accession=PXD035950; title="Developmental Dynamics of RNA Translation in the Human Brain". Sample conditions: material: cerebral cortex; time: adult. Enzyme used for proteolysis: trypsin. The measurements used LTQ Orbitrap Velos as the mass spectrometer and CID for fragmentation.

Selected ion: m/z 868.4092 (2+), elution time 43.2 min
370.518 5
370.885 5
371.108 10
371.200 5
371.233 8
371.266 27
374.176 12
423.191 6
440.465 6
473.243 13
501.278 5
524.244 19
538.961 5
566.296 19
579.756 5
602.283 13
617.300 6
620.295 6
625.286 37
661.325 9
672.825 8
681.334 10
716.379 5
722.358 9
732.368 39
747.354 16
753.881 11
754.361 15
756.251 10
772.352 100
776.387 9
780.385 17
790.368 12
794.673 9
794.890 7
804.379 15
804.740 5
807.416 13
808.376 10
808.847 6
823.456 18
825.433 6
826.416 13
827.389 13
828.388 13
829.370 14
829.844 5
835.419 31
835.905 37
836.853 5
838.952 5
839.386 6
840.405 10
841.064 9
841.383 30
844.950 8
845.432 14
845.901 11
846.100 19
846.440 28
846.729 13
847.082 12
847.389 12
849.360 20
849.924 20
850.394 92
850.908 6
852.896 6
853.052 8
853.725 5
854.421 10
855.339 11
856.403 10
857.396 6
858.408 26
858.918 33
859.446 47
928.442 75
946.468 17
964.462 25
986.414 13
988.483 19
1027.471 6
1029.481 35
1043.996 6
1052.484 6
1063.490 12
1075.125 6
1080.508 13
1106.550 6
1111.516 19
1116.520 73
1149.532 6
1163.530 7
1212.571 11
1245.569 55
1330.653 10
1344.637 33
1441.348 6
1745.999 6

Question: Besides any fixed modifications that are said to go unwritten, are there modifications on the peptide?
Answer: Yes, the peptide carries oxidation on M13.

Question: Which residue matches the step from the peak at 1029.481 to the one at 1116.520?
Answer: The peaks are 87.039 apart, matching serine (S) with residue mass 87.032.

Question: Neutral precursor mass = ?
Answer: Multiplying (m/z − 1.00728) by 2 gives a neutral mass of 1734.804 Da.

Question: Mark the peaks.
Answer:
772.352,y(6)
928.442,y(8)
1116.520,y(10)
1245.569,y(11)
625.286,y(5)
1029.481,y(9)
1344.637,y(12)
964.462,b(9)
524.244,y(4)
1111.516,b(10)
946.468,b(9)-H2O
602.283,b(5)-H2O
473.243,b(4)-H2O
847.389,b(8)-H2O
790.368,b(7)-H2O
374.176,b(3)-H2O
1212.571,b(11)
808.376,b(7)
722.358,y(13)²⁺
672.825,y(12)²⁺
794.890,y(14)-H2O²⁺
423.191,y(3)
620.295,b(5)

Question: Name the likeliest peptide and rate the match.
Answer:
  EYVVESTGVFTTM[Oxidation]EK [99%]

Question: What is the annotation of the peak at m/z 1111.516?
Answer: m/z 1111.516 = b(10); the first 10 residues (EYVVESTGVF), charge 1+.

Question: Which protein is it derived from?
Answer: Glyceraldehyde-3-phosphate dehydrogenase (GAPDH, P04406), residues 93 to 107.